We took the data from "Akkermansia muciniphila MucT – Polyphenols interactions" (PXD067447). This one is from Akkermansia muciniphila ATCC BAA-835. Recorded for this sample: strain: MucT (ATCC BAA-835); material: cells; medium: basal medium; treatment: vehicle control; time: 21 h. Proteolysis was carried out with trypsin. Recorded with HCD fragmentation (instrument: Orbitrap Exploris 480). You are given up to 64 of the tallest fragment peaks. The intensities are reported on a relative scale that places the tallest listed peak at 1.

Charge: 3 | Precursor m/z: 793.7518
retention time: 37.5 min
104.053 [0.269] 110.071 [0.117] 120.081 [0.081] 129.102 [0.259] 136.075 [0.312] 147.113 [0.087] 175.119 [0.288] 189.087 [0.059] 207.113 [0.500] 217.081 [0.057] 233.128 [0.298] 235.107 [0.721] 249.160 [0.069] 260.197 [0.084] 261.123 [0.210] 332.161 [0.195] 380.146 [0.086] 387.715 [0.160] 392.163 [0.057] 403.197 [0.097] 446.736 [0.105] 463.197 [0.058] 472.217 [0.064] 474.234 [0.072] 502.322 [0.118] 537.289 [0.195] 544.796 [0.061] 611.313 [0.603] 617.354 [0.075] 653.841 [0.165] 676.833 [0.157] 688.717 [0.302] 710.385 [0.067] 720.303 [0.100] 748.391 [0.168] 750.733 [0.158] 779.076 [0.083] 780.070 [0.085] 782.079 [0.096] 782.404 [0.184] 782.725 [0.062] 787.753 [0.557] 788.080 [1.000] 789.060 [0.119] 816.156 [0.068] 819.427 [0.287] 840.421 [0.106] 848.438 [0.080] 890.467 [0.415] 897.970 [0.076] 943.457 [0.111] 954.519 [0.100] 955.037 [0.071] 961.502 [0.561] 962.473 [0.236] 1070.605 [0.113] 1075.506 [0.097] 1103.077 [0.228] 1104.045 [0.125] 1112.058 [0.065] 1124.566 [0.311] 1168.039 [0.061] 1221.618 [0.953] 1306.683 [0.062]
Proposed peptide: EADRIVHALTAELGELRNSER
Reliability: probable, 90%
Error: +1.4 ppm
Bonds covered: 10 of 20
Protein's organism: Akkermansia muciniphila
Order not shown by the fragments: A2-D3, H7-A8, L9-E12, G14-E15, L16-E20
Interpreted peaks: imm. H (110.07), y1+ (175.12), y6++ (387.72), b8++ (446.74), b4+ (472.22), y9++ (537.29), b10-H2O++ (544.80), b12++ (653.84), y18+++ (688.72), b13++ (710.39), y20+++ (750.73), prec-H2O+++ (787.75), prec-NH3+++ (788.08), y15++ (848.44), y16++ (897.97), y8-NH3+ (943.46), y17++ (954.52), b20++ (1103.08), b12+ (1306.68)